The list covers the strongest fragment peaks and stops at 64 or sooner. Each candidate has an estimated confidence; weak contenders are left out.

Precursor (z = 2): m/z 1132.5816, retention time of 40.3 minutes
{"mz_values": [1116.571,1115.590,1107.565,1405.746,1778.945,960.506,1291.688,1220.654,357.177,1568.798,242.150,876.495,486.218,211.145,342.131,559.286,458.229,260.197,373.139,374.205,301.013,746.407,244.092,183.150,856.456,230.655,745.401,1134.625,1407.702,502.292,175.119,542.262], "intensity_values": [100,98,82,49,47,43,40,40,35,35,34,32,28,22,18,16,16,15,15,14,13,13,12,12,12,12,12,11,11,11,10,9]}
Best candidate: LQDEPLYNAIFSQNLEEIK
Chance of being right: 99%
Molecular formula: C102H158N24O34; Monoisotopic mass: 2263.1372 Da; Mass error: +5.0 ppm; Bond coverage: 11 of 18; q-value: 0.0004; Observed mass: 2263.149 Da; Stretches of unproven order: L1-Q2, P5-L6, S12-Q13, N14-E17, I18-K19
Explained peaks: 260.20 -> y2; 745.40 -> y6; 960.51 -> y8; 1107.57 -> y9; 1220.65 -> y10; 1291.69 -> y11; 1405.75 -> y12; 1568.80 -> y13; 1778.95 -> y15; 242.15 -> b2; 357.18 -> b3; 486.22 -> b4; 183.15 -> PL-CO internal; 211.15 -> PL internal; 244.09 -> QD internal; 342.13 -> DEP internal; 374.21 -> PLY internal; 559.29 -> PLYNA internal

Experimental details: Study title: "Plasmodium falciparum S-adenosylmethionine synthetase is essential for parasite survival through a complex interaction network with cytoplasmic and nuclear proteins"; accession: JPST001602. Sample details: organism: Plasmodium falciparum; strain: NF54; extract: streptavidin pull-down of biotinylated proteins; method: nanoLC-MS/MS Orbitrap Exploris 480 DDA positive mode. Digest: trypsin. Fragmentation | HCD.